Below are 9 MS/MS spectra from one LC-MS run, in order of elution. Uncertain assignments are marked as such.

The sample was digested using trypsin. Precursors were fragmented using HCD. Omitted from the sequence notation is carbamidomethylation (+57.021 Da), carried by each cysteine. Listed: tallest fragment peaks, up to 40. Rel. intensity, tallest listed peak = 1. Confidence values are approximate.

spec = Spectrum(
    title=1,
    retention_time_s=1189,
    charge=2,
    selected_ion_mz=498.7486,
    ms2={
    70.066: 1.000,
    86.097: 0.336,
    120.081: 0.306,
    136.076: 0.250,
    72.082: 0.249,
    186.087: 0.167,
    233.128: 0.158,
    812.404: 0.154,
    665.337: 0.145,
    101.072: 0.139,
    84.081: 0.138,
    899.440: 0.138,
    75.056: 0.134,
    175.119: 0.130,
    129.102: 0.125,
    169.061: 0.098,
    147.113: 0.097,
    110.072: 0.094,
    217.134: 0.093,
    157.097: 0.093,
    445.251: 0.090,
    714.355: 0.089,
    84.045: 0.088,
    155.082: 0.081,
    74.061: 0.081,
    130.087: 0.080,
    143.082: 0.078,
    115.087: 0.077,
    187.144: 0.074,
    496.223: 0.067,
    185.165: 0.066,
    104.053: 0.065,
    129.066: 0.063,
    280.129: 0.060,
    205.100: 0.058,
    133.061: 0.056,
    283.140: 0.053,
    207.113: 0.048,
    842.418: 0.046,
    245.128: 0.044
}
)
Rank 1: PGQTYQFR
P(correct): 0.65
Not ruled out: none of these [0.35]
Measured neutral mass: 995.483 Da
What each peak is:
* 70.066 = immonium P
* 74.061 = immonium T
* 84.045 = immonium Q-NH3
* 101.072 = immonium Q
* 120.081 = immonium F
* 136.076 = immonium Y
* 155.082 = b2
* 175.119 = y1
* 283.140 = b3
* 714.355 = y5
* 842.418 = y6
* 899.440 = y7

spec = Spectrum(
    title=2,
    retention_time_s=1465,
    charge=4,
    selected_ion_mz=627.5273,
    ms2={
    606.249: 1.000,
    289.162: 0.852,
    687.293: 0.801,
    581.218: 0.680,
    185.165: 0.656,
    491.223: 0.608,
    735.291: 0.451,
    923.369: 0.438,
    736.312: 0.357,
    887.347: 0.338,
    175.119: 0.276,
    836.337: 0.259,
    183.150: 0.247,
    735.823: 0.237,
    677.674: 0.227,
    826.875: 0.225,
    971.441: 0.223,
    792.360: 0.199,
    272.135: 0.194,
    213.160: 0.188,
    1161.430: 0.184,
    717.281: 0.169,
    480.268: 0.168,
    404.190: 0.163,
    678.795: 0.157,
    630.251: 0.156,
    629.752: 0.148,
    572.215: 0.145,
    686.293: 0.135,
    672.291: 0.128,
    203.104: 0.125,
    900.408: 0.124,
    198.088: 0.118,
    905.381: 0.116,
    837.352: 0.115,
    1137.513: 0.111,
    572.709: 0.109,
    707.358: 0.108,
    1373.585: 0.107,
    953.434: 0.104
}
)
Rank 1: VISWCNHHHSDPISTEDSDNR selected as M+1
P(correct): 0.99
Not ruled out: none found
Chemical formula: C103H152N34O38S | Measured neutral mass: 2506.080 Da (M+1 peak)
What each peak is:
* 175.119 = y1
* 185.165 = a2
* 213.160 = b2
* 272.135 = y2-NH3
* 289.162 = y2
* 404.190 = y3
* 491.223 = y4
* 606.249 = y5
* 687.293 = b11^2+
* 717.281 = y6-H2O
* 735.291 = y6
* 735.823 = b12^2+
* 736.312 = y18^3+
* 792.360 = b13^2+
* 826.875 = b14-H2O^2+
* 836.337 = y7
* 923.369 = y8
* 1373.585 = b11

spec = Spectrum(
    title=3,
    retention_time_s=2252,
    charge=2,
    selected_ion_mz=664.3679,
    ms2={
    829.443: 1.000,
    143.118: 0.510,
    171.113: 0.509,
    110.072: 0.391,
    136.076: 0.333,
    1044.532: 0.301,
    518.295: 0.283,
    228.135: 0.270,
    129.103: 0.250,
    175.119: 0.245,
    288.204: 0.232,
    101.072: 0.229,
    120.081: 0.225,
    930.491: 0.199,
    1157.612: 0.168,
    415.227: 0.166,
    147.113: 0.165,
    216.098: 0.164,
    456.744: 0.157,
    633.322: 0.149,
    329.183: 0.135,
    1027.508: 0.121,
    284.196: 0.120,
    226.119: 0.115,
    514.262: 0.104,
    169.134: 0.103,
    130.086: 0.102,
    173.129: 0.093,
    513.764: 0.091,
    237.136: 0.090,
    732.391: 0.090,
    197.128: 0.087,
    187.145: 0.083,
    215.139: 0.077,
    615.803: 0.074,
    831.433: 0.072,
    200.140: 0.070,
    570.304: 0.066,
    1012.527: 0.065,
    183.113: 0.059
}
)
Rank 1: AVLNTPVDTEIR
P(correct): 0.99
Not ruled out: none found
Chemical formula: C57H98N16O20 | Measured neutral mass: 1326.721 Da
What each peak is:
* 143.118 = a2
* 169.134 = internal PV-CO
* 171.113 = b2
* 175.119 = y1
* 197.128 = internal PV
* 200.140 = internal LN-CO
* 216.098 = internal NT
* 228.135 = internal LN
* 284.196 = b3
* 288.204 = y2
* 329.183 = internal LNT
* 415.227 = y7^2+
* 456.744 = y8-H2O^2+
* 513.764 = y9-H2O^2+
* 514.262 = y9-NH3^2+
* 518.295 = y4
* 570.304 = y10-H2O^2+
* 633.322 = y5
* 732.391 = y6
* 829.443 = y7
* 930.491 = y8
* 1027.508 = y9-NH3
* 1044.532 = y9
* 1157.612 = y10

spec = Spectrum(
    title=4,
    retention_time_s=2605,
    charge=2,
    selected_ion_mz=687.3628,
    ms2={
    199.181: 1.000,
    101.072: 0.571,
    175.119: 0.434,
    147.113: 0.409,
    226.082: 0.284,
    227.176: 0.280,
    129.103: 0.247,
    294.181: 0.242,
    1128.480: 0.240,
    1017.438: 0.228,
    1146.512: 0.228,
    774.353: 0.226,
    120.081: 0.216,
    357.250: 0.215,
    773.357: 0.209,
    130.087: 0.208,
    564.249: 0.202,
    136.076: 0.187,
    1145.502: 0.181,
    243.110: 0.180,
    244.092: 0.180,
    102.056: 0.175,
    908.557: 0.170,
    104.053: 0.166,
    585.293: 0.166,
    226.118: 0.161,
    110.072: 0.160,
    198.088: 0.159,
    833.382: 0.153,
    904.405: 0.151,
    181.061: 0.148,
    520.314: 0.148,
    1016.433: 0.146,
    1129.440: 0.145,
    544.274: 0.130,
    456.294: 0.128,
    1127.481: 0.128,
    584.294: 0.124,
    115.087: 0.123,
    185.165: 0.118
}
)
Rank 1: QDPQGLVDYPLK selected as M+1
P(correct): 0.75
Not ruled out: none of these [0.25]
Measured neutral mass: 1372.711 Da (M+1 peak)
What each peak is:
* 101.072 = a1
* 129.103 = y1-H2O
* 130.087 = y1-NH3
* 136.076 = immonium Y
* 147.113 = y1
* 226.082 = b2-H2O
* 244.092 = b2
* 357.250 = y3
* 520.314 = y4

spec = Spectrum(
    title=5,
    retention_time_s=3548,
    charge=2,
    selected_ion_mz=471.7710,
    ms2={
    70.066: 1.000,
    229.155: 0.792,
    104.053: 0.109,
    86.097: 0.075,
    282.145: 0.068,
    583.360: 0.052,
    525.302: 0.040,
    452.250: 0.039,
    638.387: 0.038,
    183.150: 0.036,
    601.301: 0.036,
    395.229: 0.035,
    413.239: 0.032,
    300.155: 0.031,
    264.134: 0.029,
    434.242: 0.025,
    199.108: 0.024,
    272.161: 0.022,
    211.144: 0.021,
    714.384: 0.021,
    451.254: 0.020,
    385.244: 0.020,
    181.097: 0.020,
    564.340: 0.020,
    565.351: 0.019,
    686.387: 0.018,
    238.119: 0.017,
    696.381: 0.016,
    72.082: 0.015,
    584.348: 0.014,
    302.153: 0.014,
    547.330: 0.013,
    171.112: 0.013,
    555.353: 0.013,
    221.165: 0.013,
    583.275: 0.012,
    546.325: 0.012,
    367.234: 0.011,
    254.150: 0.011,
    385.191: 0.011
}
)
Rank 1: no peptide assigned
Measured neutral mass: 941.527 Da

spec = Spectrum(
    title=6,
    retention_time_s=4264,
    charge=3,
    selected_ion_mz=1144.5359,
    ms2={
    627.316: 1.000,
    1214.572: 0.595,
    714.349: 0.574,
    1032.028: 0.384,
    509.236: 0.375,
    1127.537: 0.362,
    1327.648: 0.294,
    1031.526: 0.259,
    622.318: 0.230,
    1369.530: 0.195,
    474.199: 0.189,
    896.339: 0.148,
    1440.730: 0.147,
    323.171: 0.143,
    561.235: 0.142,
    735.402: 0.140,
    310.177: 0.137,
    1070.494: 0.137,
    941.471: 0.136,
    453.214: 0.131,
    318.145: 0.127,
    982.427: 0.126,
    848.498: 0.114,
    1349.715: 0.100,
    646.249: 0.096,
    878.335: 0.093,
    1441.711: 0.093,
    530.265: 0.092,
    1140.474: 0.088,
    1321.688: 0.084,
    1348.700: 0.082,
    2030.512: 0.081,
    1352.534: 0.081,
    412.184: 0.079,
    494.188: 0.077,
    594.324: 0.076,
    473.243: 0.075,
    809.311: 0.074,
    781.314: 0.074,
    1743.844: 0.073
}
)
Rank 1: EWSEGGYSPFNDPPQGEILISGENISPGYYK selected as M+1
P(correct): 0.98
Not ruled out: none found
Chemical formula: C156H220N36O52 | Measured neutral mass: 3430.586 Da (M+1 peak)
What each peak is:
* 310.177 = y2
* 318.145 = internal PGY
* 323.171 = internal PPQ
* 412.184 = internal PQGE
* 473.243 = y3
* 474.199 = internal PFND
* 509.236 = internal PPQGE
* 530.265 = y4
* 622.318 = internal PPQGEI
* 627.316 = y5
* 646.249 = b6
* 714.349 = y6
* 781.314 = a7
* 809.311 = b7
* 878.335 = b8-H2O
* 896.339 = b8
* 941.471 = y8
* 1031.526 = y19^2+
* 1032.028 = y19^2+ M+1
* 1127.537 = y10
* 1140.474 = b10
* 1214.572 = y11
* 1327.648 = y12
* 1352.534 = b12-NH3
* 1369.530 = b12
* 1440.730 = y13

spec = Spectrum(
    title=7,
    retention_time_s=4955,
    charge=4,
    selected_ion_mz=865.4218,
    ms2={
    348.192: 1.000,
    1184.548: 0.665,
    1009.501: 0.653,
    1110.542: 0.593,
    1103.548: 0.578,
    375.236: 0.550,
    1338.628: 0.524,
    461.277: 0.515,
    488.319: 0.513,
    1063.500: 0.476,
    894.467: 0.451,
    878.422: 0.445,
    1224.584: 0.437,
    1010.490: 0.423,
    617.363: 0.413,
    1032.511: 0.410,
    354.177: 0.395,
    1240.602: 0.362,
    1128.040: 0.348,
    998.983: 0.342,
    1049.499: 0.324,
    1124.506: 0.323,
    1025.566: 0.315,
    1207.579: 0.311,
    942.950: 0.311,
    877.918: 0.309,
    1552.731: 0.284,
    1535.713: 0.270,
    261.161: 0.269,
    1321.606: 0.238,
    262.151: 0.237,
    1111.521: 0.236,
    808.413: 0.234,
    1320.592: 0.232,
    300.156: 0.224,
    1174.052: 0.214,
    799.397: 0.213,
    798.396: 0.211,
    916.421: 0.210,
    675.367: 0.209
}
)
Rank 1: SLFLVDMPQQYGNLDAIDVNNTDNYEILSR selected as M+1
P(correct): 0.80
Not ruled out: SLFLVDMPQQYGN[Deamidated]LDAIDVNNTDNYEILSR [0.05]; none of these [0.15]
Deamidation and a 13C precursor both add about 1 Da.
Measured neutral mass: 3457.658 Da (M+1 peak)
What each peak is (top candidate):
* 261.161 = internal LF
* 262.151 = y2
* 300.156 = internal LDA
* 348.192 = b3
* 354.177 = internal PQQ
* 375.236 = y3
* 461.277 = b4
* 488.319 = y4
* 617.363 = y5
* 675.367 = b6
* 894.467 = y7
* 1009.501 = y8
* 1110.542 = y9
* 1224.584 = y10
* 1321.606 = y11-NH3
* 1338.628 = y11
* 1552.731 = y13

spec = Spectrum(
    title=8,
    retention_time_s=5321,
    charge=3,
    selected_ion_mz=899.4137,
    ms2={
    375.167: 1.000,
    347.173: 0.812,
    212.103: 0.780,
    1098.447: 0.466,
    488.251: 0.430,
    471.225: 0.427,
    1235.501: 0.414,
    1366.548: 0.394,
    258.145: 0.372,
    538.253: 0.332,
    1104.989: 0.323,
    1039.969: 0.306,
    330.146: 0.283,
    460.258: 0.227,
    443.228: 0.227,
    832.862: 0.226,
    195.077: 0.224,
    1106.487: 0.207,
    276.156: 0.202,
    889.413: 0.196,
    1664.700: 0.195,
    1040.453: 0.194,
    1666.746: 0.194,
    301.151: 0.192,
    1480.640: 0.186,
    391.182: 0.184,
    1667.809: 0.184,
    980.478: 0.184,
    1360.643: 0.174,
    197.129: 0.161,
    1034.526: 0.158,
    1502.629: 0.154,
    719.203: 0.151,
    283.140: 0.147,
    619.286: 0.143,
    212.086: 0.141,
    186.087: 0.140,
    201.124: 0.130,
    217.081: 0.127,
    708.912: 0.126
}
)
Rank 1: [Delta:H(2)C(2)]-QGYIMATQIGQIMHGMEQDFDEK
P(correct): 0.90
Not ruled out: none found
Measured neutral mass: 2695.219 Da
What each peak is:
* 186.087 = internal GQ
* 195.077 = b2-NH3
* 212.103 = b2
* 258.145 = y2-H2O
* 276.156 = y2
* 283.140 = internal ATQ-H2O
* 301.151 = internal ATQ
* 347.173 = a3
* 375.167 = b3
* 391.182 = y3
* 460.258 = a4
* 471.225 = b4-NH3
* 488.251 = b4
* 538.253 = y4
* 619.286 = b5
* 832.862 = y14^2+
* 889.413 = y15^2+
* 1098.447 = y9
* 1104.989 = y19^2+
* 1235.501 = y10
* 1366.548 = y11
* 1664.700 = y14

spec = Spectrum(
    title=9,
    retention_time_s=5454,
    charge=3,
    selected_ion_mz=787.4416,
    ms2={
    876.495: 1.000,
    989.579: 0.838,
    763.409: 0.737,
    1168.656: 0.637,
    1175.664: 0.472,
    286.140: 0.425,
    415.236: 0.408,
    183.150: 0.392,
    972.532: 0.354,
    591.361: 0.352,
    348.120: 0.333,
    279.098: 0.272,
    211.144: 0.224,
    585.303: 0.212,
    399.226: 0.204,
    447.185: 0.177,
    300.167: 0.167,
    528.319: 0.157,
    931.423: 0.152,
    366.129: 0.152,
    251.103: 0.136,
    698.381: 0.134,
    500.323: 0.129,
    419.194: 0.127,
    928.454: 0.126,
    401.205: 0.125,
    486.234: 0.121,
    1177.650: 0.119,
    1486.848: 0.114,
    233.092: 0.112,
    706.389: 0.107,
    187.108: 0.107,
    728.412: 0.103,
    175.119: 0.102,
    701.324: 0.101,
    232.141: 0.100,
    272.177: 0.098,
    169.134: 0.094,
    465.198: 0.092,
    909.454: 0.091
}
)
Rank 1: YDSVVVPIFGIPVPFHISMIK selected as M+2
P(correct): 0.90
Not ruled out: none found
Chemical formula: C115H176N24O27S | Measured neutral mass: 2359.303 Da (M+2 peak)
What each peak is:
* 251.103 = a2
* 279.098 = b2
* 348.120 = b3-H2O
* 366.129 = b3
* 401.205 = internal DSVV
* 415.236 = internal PIFG
* 447.185 = b4-H2O
* 465.198 = b4
* 528.319 = internal PIFGI
* 728.412 = y6
* 972.532 = y8
* 1168.656 = y10